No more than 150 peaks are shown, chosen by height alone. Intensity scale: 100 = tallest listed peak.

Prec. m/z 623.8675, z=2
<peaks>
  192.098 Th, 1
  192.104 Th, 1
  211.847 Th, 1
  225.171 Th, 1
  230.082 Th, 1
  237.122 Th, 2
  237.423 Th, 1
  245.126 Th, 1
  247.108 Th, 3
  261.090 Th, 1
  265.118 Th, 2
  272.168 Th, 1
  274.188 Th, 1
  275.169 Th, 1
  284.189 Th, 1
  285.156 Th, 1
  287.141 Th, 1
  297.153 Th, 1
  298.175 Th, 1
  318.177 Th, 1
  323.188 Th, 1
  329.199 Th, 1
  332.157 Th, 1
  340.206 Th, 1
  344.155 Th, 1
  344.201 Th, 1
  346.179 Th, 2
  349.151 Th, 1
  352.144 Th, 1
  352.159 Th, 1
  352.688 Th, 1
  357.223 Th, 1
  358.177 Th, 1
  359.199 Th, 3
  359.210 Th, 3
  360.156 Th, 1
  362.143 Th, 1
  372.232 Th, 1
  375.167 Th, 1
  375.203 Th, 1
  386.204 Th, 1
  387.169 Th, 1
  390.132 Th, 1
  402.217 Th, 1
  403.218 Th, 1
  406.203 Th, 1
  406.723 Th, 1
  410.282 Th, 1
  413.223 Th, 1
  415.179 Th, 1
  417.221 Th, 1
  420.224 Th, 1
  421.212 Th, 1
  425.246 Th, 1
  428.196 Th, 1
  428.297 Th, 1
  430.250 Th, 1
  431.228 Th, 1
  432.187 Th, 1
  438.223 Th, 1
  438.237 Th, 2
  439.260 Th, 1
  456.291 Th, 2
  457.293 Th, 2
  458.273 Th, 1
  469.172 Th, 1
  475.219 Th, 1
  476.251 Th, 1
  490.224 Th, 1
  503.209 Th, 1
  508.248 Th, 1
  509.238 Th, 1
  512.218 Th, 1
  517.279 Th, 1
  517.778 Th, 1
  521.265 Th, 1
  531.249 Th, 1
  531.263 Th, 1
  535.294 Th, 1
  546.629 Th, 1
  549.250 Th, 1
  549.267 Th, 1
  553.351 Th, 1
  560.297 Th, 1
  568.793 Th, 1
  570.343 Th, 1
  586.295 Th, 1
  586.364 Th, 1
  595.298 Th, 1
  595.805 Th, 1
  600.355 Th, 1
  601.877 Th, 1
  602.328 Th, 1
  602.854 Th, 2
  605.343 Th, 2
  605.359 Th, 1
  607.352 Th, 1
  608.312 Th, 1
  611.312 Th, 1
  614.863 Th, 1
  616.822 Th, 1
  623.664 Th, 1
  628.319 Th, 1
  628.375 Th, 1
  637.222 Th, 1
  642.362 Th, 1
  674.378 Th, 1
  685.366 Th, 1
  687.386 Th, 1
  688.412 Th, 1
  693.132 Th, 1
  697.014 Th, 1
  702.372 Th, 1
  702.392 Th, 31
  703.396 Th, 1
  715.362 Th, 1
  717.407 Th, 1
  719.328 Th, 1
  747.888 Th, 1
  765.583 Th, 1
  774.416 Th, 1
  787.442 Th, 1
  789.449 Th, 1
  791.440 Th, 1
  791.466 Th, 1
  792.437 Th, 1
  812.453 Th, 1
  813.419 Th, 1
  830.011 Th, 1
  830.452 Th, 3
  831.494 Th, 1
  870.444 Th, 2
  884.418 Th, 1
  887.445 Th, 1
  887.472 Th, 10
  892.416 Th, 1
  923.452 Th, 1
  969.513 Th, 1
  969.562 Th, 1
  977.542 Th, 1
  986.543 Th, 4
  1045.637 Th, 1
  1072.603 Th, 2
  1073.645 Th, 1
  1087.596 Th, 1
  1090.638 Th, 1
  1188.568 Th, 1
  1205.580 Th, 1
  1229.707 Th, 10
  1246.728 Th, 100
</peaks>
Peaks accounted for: 1246.728 -> precursor, 456.291 -> b(4), 1072.603 -> b(10), 614.863 -> precursor-H2O 2+, 792.437 -> y(7) iso1, 791.440 -> y(7), 787.442 -> b(7), 1090.638 -> y(10), 553.351 -> b(5), 774.416 -> y(7)-NH3, 357.223 -> b(3), 439.260 -> b(4)-NH3, 428.297 -> a(4), 977.542 -> y(9)
Putative IDs:
  RLSVPYAALTR - low
Neutral mass: 1245.720 Da

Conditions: The specimen is from Caulobacter vibrioides NA1000. Sample details: strain: NA1000; material: whole cells. Cleavage enzyme: trypsin. MS/MS acquired on timsTOF Pro.